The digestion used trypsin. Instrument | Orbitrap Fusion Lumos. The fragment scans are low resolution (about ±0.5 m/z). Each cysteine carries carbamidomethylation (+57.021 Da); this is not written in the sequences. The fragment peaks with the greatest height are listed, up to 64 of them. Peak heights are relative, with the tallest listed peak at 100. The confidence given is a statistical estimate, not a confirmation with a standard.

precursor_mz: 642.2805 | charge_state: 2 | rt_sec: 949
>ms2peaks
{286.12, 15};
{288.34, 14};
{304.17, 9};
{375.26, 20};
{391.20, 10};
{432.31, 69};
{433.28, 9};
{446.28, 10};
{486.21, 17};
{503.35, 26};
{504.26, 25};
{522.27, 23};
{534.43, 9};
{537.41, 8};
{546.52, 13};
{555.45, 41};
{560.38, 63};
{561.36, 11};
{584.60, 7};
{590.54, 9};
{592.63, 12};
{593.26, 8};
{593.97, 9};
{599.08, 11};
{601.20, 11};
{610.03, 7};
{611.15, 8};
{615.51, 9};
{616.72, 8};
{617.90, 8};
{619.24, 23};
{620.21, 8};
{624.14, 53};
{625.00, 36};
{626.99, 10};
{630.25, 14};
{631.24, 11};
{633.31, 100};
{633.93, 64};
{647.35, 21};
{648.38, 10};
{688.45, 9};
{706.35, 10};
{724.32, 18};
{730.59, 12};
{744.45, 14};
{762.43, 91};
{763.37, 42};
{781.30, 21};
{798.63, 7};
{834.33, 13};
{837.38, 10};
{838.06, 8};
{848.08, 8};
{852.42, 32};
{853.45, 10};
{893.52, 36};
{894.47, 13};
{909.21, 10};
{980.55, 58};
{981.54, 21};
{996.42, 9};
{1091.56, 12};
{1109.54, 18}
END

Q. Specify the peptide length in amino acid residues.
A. It has 13 residues.

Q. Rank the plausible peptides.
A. SSESMDSGAGSIR
Certainty: 0.99

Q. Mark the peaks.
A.
288.34 y2
375.26 y3
432.31 y4
503.35 y5
560.38 y6
647.35 y7
762.43 y8
893.52 y9
980.55 y10
555.45 y11(2+)
304.17 b3
391.20 b4
522.27 b5
724.32 b7
781.30 b8
852.42 b9
996.42 b11
744.45 y8-H2O
286.12 b3-H2O
619.24 b6-H2O
706.35 b7-H2O
834.33 b9-H2O
1091.56 y11-H2O or b12-H2O
1109.54 y11 or b12
633.31 parent-H2O(2+)
433.28 y4 M+1
561.36 y6 M+1
648.38 y7 M+1
763.37 y8 M+1
853.45 b9 M+1
894.47 y9 M+1
981.54 y10 M+1

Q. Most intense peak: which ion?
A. Identity of m/z 633.31: parent-H2O(2+) - the whole peptide after loss of water.

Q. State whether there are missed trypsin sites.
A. No.

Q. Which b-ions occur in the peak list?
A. b3, b4, b5, b7, b8, b9 and b11.

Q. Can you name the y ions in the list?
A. y2, y3, y4, y5, y6, y7, y8, y9, y10 and y11.